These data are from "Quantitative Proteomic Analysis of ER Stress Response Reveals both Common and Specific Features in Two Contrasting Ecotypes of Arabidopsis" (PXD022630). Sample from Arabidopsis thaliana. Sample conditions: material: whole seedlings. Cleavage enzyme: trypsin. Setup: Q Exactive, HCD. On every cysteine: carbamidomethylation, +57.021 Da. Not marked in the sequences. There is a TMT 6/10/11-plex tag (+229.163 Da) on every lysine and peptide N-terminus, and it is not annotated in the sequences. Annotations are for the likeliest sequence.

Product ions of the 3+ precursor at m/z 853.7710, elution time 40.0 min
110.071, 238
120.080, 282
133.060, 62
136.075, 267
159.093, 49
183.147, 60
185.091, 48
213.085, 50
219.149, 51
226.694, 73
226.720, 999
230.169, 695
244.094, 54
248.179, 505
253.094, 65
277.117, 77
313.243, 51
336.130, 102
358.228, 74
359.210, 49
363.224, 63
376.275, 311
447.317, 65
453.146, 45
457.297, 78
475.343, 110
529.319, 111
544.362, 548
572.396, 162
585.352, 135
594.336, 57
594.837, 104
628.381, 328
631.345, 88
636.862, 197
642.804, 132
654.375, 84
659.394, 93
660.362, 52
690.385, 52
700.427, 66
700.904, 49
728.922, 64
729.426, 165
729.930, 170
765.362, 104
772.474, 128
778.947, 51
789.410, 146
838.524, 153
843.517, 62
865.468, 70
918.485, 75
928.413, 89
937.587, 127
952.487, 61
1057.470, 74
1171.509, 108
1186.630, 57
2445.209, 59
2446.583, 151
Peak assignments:
imm. F 120.080
imm. Y 136.075
whole tag 230.169
y1 376.275
y2 447.317
y3 544.362
y4 659.394
b5 765.362
y5 772.474
b6 928.413
b7 1057.470
b8 1171.509
Putative IDs: {"AM(ox)TDTYENLFEAGVIDPAK": "99%"}
Mods: oxidation on M2
Calculated mass: 2558.2980 Da
Share of listed intensity explained: 32%
Bonds covered: 9 of 18
Peptide ends: one end was not made by the enzyme
Stretches of unproven order: A1-T5, L9-V14